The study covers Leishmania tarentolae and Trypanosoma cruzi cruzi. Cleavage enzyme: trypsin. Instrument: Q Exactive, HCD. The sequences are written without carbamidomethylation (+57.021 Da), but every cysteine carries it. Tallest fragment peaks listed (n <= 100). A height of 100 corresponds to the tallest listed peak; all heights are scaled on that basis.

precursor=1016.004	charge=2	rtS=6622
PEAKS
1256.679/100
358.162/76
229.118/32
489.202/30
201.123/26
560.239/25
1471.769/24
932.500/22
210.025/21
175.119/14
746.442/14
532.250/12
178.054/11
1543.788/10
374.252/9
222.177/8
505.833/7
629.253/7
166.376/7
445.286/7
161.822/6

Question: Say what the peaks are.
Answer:
175.119 → y1
201.123 → a2
229.118 → b2
358.162 → b3
374.252 → y3
445.286 → y4
489.202 → b4
560.239 → b5
746.442 → y7
932.500 → y9
1256.679 → y12
1471.769 → y14

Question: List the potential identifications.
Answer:
  DIEMASQPQVADVMAAAKR - near certain